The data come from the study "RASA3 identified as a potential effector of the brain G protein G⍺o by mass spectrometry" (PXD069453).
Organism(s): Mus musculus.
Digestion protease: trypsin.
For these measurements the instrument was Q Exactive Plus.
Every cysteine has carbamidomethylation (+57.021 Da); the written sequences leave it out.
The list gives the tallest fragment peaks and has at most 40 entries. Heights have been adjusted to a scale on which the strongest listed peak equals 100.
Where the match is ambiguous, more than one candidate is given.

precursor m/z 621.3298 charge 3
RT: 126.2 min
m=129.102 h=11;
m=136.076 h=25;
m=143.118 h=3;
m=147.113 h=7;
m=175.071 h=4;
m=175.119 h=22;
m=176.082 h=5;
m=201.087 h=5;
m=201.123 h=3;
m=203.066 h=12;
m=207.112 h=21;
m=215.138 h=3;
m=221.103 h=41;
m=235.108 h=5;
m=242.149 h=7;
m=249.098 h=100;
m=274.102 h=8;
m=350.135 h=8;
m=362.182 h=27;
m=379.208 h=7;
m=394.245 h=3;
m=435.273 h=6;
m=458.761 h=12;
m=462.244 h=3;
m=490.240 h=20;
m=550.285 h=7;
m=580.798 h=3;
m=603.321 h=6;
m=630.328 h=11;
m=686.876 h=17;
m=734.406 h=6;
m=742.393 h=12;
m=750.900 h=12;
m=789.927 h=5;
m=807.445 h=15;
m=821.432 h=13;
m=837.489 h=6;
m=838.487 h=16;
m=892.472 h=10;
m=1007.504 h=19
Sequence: [Gln->pyro-Glu]-QHLQLVEDETELLRR (confidence 99%)
Mods: cyclisation to pyroglutamate on the N-terminus; Chemical formula: C80H132N24O27; Calculated mass: 1860.9694 Da; Error: -1.0 ppm; Explained intensity: 60%; Cleavages seen: 8 of 14; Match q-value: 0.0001; Stretches of unproven order: Q1-H2, E7-D8, T10-R14
Peak identities: 175.119: y1; 394.245: y6++; 458.761: y7++; 580.798: y9++; 630.328: y10++; 686.876: y11++; 750.900: y12++; 807.445: y13++; 249.098: b2; 362.182: b3; 490.240: b4; 603.321: b5; 742.393: y12-NH3++; 221.103: a2; 462.244: a4; 242.149: int. LQ; 379.208: int. HLQ